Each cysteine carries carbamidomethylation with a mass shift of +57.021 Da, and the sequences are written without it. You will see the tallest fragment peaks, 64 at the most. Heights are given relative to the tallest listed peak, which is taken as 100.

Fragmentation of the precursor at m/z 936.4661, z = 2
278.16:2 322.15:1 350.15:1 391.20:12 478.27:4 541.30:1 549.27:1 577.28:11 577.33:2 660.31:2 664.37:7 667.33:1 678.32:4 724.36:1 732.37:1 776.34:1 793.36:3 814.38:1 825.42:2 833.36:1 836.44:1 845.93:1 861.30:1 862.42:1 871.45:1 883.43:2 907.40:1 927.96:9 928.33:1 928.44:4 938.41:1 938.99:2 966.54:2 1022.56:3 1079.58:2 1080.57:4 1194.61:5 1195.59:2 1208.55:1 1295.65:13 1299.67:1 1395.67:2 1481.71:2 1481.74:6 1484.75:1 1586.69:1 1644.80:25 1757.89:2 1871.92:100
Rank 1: NLYWTDGGSK[+86.0368]SVTVMK
Probability correct: 0.90
Alternatives: n/a
Modified residues: hydroxyisobutyrylation on K10
Molecular formula: C83H130N20O27S
Error: +2.2 ppm
Backbone bonds with an ion: 12 of 15
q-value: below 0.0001
Protein: Low-density lipoprotein receptor-related protein 2 (Lrp2, A2ARV4)
Position in protein: 796-811
Neutral mass: 1870.918 Da
Interpreted peaks: y2 (278.16); y4 (478.27); y5 (577.33); y6 (664.37); y9 (1022.56); y10 (1079.58); y11 (1194.61); y12 (1295.65); y13 (1481.74); y14 (1644.80); y15 (1757.89); b3 (391.20); b4 (577.28); b5 (678.32); b6 (793.36); b8 (907.40); b10 (1208.55); y13-H2O++ (732.37); y14-NH3++ (814.38); b5-H2O (660.31); b6-NH3 (776.34); b7-NH3 (833.36); p-NH3++ (927.96); p (1871.92); internal-YW-CO (322.15); internal-YW (350.15)

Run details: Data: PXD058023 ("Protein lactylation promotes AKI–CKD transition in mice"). The specimen is from Mus musculus. The sample: material: kidney. For digestion, trypsin was used. Instrument used: timsTOF Pro. Multiply charged fragments may be listed at their singly charged m/z, since the data were charge-deconvoluted.